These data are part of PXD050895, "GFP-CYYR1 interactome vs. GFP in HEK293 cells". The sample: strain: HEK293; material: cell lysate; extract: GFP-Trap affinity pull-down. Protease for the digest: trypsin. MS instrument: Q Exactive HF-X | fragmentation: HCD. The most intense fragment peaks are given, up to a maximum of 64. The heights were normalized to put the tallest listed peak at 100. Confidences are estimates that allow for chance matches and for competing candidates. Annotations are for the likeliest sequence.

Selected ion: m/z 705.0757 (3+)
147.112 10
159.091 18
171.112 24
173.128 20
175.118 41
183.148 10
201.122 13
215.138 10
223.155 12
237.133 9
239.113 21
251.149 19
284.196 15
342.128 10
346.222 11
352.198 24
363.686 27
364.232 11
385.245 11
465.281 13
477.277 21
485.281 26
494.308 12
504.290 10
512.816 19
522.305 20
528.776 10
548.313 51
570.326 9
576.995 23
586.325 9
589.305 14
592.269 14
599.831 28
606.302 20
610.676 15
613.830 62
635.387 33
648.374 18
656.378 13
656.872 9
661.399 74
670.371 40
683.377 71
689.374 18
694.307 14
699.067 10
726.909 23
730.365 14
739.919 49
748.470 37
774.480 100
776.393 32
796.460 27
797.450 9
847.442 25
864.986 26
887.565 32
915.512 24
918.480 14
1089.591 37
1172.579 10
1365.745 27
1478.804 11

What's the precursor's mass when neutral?
2112.205 Da, found by subtracting 1.00728 from the m/z and multiplying the difference by 3.

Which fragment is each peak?
175.118	y1 +R
477.277	y4 +SSK
548.313	y5 +A
661.399	y6 +L
774.480	y7 +L
887.565	y8 +L
512.816	y9²⁺ +H
570.326	y10²⁺ +D
1365.745	y12 +PE
683.377	y12²⁺
739.919	y13²⁺ +L
796.460	y14²⁺ +I
864.986	y15²⁺ +H
915.512	y16²⁺ +T
610.676	y16³⁺
648.374	y17³⁺ +I
171.112	b2 +GI
284.196	b3 +I
385.245	b4 +T
522.305	b5 +H
635.387	b6 +I
748.470	b7 +L
1089.591	b10 +PED
613.830	b11²⁺ +H
670.371	b12²⁺ +L
726.909	b13²⁺ +L
504.290	b5-H2O
494.308	a5
699.067	precursor-H2O³⁺
215.138	int IT
223.155	int HI-CO
239.113	int TH
251.149	int HI
342.128	int PED
352.198	int ITH
364.232	int HIL
465.281	int IITH
592.269	int PEDHL

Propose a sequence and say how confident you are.
GIITHILPEDHLLLASSKR (99%)